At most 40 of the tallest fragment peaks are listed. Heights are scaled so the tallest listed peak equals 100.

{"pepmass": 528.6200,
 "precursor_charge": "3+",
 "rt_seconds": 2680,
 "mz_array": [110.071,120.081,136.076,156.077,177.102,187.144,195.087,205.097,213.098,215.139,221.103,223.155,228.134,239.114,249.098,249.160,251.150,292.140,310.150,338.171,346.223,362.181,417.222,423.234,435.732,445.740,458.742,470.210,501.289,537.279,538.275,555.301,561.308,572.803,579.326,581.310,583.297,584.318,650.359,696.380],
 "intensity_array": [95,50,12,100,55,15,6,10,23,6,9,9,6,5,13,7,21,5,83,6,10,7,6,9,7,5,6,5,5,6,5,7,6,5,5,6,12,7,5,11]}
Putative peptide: GFQHLLHTLNLPGH (0.99)
PTMs: none | Chemical formula: C73H110N22O18 | Calculated mass: 1582.8368 Da | Organism: Homo sapiens | Neutral mass: 1582.838 Da | Stretches of unproven order: G1-F2, Q3-H4
Assigned peaks:
156.08: y1
110.07: imm(H)
310.15: y3
177.10: a2
120.08: imm(F)
213.10: y2
251.15: HL internal
187.14: TL-CO internal
583.30: b5
696.38: b6
205.10: b2
223.16: HL-CO internal
423.23: y4
221.10: HT-H2O internal
435.73: y8-H2O²⁺
555.30: a5
458.74: b8-H2O²⁺
537.28: y5
195.09: y2-H2O
417.22: b7²⁺
581.31: b10²⁺
228.13: LN internal
215.14: TL internal
470.21: b4
292.14: y3-H2O
572.80: b10-NH3²⁺
650.36: y6
501.29: HLLH internal
239.11: HT internal

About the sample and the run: The origin of the sample is Homo sapiens. Precursor fragmentation: HCD.